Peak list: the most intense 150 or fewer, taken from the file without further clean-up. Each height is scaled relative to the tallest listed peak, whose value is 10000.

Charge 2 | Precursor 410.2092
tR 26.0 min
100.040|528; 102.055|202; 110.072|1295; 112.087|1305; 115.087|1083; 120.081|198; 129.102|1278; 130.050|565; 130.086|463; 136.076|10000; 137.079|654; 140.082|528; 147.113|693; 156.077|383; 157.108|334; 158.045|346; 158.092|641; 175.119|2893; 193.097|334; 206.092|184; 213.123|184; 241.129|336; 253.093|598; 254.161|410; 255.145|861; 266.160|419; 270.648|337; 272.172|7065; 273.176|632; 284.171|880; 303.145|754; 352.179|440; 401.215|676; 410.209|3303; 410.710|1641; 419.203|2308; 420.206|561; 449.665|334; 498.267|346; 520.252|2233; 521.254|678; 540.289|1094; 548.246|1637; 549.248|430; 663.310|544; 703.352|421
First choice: KNGTM(+15.99)PR
Conf.: 90%
Modifications: oxidation on M5
Calculated mass: 818.4069 Da
Precursor mass error: -3.7 ppm
Explained intensity: 52%
Bond coverage: 4 of 6
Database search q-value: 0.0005
Assignments: y1 = 175.119, y2 = 272.172, y3 = 419.203, y4 = 520.252, b4 = 401.215, b5 = 548.246, y1-H2O = 157.108, y1-NH3 = 158.092, y2-H2O = 254.161, y2-NH3 = 255.145, precursor^2 = 410.209, R-NH3 immonium = 112.087, y2 13C = 273.176, precursor^2 13C = 410.710, y3 13C = 420.206, y4 13C = 521.254, b5 13C = 549.248

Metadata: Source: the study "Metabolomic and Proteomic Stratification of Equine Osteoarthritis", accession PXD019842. Source species: Equus caballus. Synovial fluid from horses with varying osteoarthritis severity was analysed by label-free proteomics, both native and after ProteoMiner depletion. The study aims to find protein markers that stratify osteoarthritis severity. Sample details: material: synovial fluid; extract: ProteoMiner depleted. The protease here was trypsin. Mass spectrometer used: Q Exactive.